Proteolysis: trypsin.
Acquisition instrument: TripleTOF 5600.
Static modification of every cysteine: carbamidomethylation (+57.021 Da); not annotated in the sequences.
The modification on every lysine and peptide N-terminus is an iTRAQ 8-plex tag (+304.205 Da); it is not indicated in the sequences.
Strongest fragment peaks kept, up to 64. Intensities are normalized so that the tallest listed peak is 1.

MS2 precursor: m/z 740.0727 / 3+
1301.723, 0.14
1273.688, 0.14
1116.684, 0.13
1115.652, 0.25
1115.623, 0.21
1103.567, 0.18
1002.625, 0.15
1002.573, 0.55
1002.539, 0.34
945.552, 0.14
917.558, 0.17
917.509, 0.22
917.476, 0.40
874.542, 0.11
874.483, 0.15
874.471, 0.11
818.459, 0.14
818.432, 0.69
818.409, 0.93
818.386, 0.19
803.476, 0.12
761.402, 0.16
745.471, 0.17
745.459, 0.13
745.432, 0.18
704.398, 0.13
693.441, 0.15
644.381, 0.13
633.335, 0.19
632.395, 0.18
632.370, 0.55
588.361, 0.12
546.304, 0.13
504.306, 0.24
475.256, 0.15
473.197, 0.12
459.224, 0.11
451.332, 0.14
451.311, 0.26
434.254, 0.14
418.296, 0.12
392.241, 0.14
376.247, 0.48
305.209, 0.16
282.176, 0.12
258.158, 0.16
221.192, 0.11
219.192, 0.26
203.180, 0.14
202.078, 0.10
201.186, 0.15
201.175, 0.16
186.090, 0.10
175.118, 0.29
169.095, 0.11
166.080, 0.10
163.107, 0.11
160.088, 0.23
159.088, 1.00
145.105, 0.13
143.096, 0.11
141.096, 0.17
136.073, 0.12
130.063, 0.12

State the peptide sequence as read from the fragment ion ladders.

Precursor: m/z 740.0727; charge: 3+; neutral mass: 2217.196 Da.

y-ion ladder, read starting at the C-terminus, from H2O plus a proton (19.018):
y1 175.118: +156.100 = R
y ion 475.256: +300.138 = a gap that could be H + Y, or N + W
y ion 546.304: +71.048 = A
y ion 633.335: +87.031 = S
y ion 761.402: +128.067 = Q
y ion 818.409: +57.007 = G
y ion 917.476: +99.067 = V
y ion 1103.567: +186.091 = W
y ion 1273.688: +170.121 = a gap that could be A + V, or G + L/I
Mass difference, last y ion to MH+: 944.52 = an unresolved gap

b ions in order from the N-terminus, measured from a proton (1.007):
b1 376.247: +375.240 = A with the terminal +304.21
b2 504.306: +128.059 = Q
b3 632.370: +128.064 = Q
b4 745.459: +113.089 = L/I
b5 874.483: +129.024 = E
b ion 1002.539: +128.056 = a gap that could be Q, or A + G
b ion 1115.623: +113.084 = L/I

The complement of y 1273.688 lies 71.04 from b 874.483: A
The complement of y 1273.688 lies 57.02 from b 1002.539: G

So far the sequence reads AQQLEAGLWVGQSA<gap 300.138>R, with masses in place of the unread parts. L = Leu or Ile.

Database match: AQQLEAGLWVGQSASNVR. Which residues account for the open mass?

SNV weighs 300.143, for the gap of 300.138.
Its calculated mass is 2217.181 Da, and the precursor gives 2217.196.

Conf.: secure
Annotated peaks:
- y8+, 818.409
- b3+, 632.370
- b1+, 376.247
- y9+, 917.476
- b7+, 1002.539
- y1+, 175.118
- b2+, 504.306
- b8+, 1115.623
- y6+, 633.335
- y10+, 1103.567
- y7+, 761.402
- b5+, 874.483
- y4+, 475.256
- y12+, 1273.688
- b9+, 1301.723
- y5+, 546.304
- b4+, 745.459